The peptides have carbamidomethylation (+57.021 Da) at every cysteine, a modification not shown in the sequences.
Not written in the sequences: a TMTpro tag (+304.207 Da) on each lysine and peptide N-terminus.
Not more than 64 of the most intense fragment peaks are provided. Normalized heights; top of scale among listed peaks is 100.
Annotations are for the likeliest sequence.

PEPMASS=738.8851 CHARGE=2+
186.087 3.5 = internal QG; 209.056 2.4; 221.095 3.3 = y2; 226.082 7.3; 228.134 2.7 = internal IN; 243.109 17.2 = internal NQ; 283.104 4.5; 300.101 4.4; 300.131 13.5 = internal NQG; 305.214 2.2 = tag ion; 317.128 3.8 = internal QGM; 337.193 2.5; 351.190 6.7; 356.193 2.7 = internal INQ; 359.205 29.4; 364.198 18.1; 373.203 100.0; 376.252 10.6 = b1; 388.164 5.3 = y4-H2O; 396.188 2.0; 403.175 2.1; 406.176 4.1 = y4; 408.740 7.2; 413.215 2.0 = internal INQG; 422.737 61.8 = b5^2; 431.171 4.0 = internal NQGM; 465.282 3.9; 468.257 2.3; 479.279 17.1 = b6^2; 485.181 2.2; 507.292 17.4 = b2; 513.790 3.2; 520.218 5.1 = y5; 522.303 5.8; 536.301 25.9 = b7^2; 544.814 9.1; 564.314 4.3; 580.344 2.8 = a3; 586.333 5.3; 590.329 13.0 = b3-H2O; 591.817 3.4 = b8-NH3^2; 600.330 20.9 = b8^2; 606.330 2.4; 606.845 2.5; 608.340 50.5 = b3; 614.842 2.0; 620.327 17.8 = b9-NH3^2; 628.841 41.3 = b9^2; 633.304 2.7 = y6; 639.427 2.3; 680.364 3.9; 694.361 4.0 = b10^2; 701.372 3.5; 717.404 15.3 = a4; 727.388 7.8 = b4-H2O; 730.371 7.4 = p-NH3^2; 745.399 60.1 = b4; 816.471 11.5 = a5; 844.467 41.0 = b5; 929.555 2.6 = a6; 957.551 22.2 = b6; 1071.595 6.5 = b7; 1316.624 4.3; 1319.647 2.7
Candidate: AMTHVINQGMA
Certainty: 0.99
Not ruled out: none
Mods: only the fixed ones
Formula: C56[13C]7H106N16[15N]2O18S2
Calculated mass: 1475.7549 Da
Precursor mass error: +0.5 ppm
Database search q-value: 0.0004
Observed mass: 1475.756 Da
Specificity: one end was not made by the enzyme
Order not fixed by the main ion series: none

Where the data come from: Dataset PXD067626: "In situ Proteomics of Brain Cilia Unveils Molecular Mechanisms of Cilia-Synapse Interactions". Species: Mus musculus. Experimental condition: extract: streptavidin-enriched biotinylated proteins; fraction: fraction 7. Digestion protease: trypsin. Acquired with HCD fragmentation.